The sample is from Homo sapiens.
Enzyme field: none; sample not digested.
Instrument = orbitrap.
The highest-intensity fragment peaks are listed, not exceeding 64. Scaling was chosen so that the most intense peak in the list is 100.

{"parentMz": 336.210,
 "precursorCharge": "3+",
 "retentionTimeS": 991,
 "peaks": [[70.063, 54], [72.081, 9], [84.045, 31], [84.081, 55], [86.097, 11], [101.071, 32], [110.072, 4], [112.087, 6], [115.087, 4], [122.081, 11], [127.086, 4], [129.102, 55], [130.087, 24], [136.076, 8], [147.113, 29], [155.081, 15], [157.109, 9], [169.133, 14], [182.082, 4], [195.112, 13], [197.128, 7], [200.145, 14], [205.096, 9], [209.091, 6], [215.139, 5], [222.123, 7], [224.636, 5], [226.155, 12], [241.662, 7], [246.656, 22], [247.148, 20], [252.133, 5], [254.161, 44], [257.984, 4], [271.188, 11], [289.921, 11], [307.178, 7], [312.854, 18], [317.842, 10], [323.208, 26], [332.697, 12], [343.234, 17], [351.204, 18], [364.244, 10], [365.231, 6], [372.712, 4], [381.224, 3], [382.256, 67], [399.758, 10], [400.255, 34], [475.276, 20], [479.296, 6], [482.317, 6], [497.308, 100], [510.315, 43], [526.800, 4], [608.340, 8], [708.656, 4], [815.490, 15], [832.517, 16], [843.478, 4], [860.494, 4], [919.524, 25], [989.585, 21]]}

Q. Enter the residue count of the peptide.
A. The peptide is 9 residues long.

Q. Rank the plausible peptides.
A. {"RPKQPGPVK": "99%"}

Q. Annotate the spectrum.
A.
ion	m/z
y1	147.113
y3	343.234
y4	400.255
y5	497.308
b2	254.161
b3	382.256
b4	510.315
b6++	332.697
b7++	381.224
y1-H2O	129.102
y1-NH3	130.087
y6-NH3	608.340
b3-H2O	364.244
b3-NH3	365.231
b4-H2O++	246.656
b4-NH3++	247.148
b7-NH3++	372.712
b8-NH3	843.478
a4	482.317
internal PG-CO	127.086
internal PG	155.081
internal PV-CO	169.133
internal PV	197.128
internal PK	226.155
internal PGP	252.133
internal PGPV	351.204
P immonium	70.063
V immonium	72.081
Q-NH3 immonium	84.045
K-NH3 immonium	84.081
Q immonium	101.071
R-NH3 immonium	112.087

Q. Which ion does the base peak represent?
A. m/z 497.308: y5, the last 5 residues (PGPVK), charge 1+.

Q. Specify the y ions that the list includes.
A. y1, y3, y4 and y5.

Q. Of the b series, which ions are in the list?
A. b2, b3, b4, b6 and b7.

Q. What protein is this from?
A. Nuclear receptor corepressor 2 (NCOR2, Q9Y618), residues 2084 to 2092.